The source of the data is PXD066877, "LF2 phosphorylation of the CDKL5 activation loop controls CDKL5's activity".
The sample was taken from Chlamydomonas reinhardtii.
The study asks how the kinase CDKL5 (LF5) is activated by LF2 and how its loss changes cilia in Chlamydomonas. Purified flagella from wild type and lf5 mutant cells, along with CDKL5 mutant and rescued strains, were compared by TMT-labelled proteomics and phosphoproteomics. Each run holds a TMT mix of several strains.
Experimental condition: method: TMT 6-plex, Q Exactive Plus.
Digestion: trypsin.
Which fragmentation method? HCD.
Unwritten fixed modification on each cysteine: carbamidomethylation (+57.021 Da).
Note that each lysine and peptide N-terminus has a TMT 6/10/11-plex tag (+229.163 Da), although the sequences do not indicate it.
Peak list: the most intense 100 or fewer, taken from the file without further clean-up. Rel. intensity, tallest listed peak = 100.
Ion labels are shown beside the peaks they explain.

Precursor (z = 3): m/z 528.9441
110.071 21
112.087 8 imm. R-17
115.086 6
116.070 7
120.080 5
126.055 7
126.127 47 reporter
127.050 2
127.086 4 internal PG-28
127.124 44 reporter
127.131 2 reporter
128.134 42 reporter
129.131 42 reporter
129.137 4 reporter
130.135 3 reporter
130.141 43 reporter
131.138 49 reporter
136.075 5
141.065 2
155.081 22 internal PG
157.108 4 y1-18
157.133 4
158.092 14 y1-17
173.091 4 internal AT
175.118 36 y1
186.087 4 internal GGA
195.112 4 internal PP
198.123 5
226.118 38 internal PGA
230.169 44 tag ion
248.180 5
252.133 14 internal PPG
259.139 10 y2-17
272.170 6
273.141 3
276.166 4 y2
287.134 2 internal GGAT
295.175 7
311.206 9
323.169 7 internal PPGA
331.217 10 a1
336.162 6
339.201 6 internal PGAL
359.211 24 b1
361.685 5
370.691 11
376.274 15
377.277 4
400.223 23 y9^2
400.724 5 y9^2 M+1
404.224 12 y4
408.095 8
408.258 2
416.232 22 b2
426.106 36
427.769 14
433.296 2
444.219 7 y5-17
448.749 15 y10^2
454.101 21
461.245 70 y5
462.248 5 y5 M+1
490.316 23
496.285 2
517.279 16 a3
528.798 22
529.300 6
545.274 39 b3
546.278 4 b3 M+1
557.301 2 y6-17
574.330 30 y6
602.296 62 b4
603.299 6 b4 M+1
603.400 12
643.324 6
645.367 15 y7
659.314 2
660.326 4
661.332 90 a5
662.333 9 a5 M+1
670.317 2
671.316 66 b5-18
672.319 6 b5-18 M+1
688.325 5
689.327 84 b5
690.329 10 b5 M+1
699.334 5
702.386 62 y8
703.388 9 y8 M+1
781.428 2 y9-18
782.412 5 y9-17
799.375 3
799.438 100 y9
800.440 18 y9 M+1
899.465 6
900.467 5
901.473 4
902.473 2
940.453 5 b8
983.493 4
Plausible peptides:
#1 EGEGSPPGALGGATR (prob. 0.99)
Modifications: only the fixed ones
Elemental formula: C63[13C]4H110N19[15N]O24
Precursor mass error: -0.1 ppm
Bond coverage: 13 of 14
From protein: AAA+ ATPase domain-containing protein (CHLRE_14g627576v5, A0A2K3CYE9)
Protein positions: 116-130
Taxon: Chlamydomonas reinhardtii
Neutral mass: 1583.810 Da
Order taken from the database: G12-A13